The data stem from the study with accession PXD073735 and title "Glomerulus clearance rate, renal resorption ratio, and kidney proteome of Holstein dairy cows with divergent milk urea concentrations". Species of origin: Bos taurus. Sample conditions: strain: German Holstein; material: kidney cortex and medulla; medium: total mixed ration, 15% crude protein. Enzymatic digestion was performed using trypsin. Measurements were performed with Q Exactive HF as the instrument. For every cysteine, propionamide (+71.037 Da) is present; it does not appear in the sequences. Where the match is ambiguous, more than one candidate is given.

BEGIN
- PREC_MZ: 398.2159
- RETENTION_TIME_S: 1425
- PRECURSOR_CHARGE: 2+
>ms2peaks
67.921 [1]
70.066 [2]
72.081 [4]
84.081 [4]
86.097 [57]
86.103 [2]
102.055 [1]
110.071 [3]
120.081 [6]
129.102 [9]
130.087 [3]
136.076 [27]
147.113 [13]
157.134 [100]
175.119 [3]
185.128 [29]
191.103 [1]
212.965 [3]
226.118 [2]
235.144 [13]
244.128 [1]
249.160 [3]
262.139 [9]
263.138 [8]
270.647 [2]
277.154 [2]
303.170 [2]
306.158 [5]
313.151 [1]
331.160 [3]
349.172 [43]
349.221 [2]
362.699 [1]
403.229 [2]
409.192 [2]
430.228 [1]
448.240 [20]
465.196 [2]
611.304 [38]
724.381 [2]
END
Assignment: ALYVSDK
Match probability: 0.99
Other contenders: nothing close
Modifications: none | Calculated monoisotopic mass: 794.4174 Da | Intensity explained: 92% | Neutral mass: 794.417 Da | Order not fixed by the main ion series: none
Marked peaks:
- y1+, 147.113
- y2+, 262.139
- y3+, 349.172
- y4+, 448.240
- y5+, 611.304
- y5++, 306.158
- y6+, 724.381
- y6++, 362.699
- b2+, 185.128
- y1-H2O+, 129.102
- y1-NH3+, 130.087
- y2-H2O+, 244.128
- y3-H2O+, 331.160
- y4-H2O+, 430.228
- a2+, 157.134
- internal YV-CO, 235.144
- internal LY-CO, 249.160
- internal YV, 263.138
- internal LY, 277.154
- internal YVSD, 465.196
- V immonium, 72.081
- K-NH3 immonium, 84.081
- L/I immonium, 86.097
- Y immonium, 136.076